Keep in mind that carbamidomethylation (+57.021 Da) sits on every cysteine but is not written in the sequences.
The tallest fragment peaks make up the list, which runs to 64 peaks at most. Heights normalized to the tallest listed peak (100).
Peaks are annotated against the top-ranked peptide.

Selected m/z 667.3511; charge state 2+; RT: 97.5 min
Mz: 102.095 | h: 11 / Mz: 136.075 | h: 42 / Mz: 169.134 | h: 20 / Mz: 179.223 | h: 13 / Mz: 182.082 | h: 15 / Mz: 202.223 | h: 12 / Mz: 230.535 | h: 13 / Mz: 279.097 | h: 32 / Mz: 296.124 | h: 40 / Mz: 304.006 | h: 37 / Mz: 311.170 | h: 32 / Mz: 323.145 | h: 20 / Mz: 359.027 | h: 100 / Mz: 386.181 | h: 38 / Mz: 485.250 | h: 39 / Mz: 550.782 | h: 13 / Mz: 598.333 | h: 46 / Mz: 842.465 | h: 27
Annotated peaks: 182.082 -> y(1), 296.124 -> y(2), 386.181 -> b(3), 485.250 -> b(4), 598.333 -> b(5), 279.097 -> y(2)-NH3, 311.170 -> PVN internal, 136.075 -> imm(Y)
Best hit: THFVLPFPVNY (prob. 0.99)
Chemical formula: C67H92N14O15 | Error: +0.7 ppm | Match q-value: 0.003 | Protein: Presequence protease, mitochondrial (Pitrm1, Q8K411) | Residues: 854-864 | Taxon: Mus musculus | Measured neutral mass: 1332.688 Da

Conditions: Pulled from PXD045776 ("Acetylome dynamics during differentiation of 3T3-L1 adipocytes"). The specimen is from Mus musculus. Protease for the digest: trypsin. Mass spectrometer: Q Exactive HF.